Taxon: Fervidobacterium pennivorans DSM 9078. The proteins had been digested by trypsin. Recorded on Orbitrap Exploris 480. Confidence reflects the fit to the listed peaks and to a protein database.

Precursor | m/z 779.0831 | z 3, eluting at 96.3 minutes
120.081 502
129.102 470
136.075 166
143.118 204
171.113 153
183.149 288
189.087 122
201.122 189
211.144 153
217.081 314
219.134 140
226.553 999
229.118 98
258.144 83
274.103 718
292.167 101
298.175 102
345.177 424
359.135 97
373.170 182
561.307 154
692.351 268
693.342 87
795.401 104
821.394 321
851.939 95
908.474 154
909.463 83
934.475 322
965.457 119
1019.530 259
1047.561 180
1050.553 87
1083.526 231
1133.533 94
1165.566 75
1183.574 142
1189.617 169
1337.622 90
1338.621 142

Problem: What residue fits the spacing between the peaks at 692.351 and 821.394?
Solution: The spacing of 129.043 matches glutamate (E), whose residue mass is 129.043.

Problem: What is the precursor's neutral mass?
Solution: The m/z less the proton mass (1.00728), all multiplied by 3, is 2334.227 Da.

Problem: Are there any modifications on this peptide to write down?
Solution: No, none to report.

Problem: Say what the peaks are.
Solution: 561.307 [y_5], 692.351 [y_6], 821.394 [y_7], 934.475 [y_8], 1047.561 [y_9], 795.401 [y_15^2], 851.939 [y_16^2], 229.118 [b_2], 1189.617 [b_11], 129.102 [y_1-H2O], 201.122 [a_2], 136.075 [imm Y]

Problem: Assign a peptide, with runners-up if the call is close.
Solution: EVYKLLGDGVDVLLEMSGNRK (99%)

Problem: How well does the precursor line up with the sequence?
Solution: With a calculated m/z of 779.0824, the error comes to +0.9 ppm.

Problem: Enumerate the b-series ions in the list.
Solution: b2 and b11.